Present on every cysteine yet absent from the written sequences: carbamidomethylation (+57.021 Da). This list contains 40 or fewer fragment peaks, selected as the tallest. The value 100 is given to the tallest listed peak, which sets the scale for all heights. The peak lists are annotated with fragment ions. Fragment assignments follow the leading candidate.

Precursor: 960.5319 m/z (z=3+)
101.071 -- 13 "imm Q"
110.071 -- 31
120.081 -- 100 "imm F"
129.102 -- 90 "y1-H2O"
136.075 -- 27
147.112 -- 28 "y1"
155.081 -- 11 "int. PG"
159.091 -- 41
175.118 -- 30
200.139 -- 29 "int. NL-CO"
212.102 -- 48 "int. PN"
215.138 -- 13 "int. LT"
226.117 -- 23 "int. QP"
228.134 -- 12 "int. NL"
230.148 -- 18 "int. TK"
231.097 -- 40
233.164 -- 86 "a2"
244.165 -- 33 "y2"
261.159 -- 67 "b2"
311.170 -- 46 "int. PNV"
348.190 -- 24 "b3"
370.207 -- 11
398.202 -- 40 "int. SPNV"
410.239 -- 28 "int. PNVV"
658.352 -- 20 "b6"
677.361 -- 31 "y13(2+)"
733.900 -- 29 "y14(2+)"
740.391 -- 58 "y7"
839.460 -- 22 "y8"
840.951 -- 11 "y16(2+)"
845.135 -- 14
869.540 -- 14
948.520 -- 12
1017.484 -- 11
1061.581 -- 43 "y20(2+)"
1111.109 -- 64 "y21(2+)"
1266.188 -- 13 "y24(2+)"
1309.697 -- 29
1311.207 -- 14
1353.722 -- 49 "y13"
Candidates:
* IFSPNVVNLTLVDLPGMTKVPVGDQPK with an M+1 precursor (prob. 0.90)
Bonds covered: 11 of 26
Organism: Homo sapiens
Precursor neutral mass: 2878.574 Da (M+1 peak)

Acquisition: Taxonomy: Homo sapiens. The enzyme used for digestion was trypsin. Dissociation method: HCD.